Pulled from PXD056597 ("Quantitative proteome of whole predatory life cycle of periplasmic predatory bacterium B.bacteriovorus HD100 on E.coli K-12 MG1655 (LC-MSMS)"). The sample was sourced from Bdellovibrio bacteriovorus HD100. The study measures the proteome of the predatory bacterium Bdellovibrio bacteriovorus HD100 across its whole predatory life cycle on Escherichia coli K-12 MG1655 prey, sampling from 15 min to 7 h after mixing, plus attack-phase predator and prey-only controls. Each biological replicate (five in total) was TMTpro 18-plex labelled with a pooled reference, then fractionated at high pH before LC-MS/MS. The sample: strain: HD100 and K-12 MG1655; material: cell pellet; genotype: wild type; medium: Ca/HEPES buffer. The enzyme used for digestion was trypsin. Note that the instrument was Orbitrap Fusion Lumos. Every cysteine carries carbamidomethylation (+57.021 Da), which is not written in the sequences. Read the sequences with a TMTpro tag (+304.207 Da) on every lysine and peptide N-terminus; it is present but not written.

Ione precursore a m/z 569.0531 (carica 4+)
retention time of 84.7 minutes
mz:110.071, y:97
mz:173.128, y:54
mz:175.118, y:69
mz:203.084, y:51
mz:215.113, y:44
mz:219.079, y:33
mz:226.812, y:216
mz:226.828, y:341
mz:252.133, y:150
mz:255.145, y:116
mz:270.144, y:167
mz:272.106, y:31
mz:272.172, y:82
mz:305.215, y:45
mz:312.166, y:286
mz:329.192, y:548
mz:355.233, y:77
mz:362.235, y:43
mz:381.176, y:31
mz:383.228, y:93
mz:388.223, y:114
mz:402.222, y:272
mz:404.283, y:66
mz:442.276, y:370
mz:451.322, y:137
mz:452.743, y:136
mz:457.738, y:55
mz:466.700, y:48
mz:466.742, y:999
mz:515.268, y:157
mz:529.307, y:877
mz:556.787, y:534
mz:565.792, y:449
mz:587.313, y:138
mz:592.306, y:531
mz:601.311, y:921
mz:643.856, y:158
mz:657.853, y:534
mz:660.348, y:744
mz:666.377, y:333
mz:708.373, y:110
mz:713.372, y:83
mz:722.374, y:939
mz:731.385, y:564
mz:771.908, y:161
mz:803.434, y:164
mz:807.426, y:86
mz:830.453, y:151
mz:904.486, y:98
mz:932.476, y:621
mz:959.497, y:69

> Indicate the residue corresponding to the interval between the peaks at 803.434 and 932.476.
Observed 129.042, residue mass 129.043, matched to glutamate (E).

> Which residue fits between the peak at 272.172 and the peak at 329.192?
The distance between the peaks is 57.020, which fits the residue mass of glycine (G), 57.021.

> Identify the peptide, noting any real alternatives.
- VFDHEPTALEVAMSIGPR	99%

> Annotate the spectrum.
110.071	immonium H
175.118	y1
203.084	int AM
219.079	int MS
252.133	int PTA-18
255.145	y2-17
270.144	int PTA
272.172	y2
305.215	cleaved tag
312.166	y3-17
329.192	y3
383.228	int PTAL
402.222	b4^2
404.283	b1
442.276	y4
457.738	b5-18^2
466.742	b5^2
515.268	b6^2
529.307	y5
556.787	b7-18^2
565.792	b7^2
592.306	b8-18^2
601.311	b8^2
657.853	b9^2
660.348	y6
666.377	b3
713.372	y7-18
722.374	b10^2
731.385	y7
771.908	b11^2
803.434	b4
807.426	b12^2
830.453	y8
904.486	a5
932.476	b5
959.497	y9

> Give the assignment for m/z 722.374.
m/z 722.374 is assigned as b10^2, that is, the first 10 residues (VFDHEPTALE), charge 2+.

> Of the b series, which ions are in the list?
b1, b3, b4, b5, b6, b7, b8, b9, b10, b11 and b12.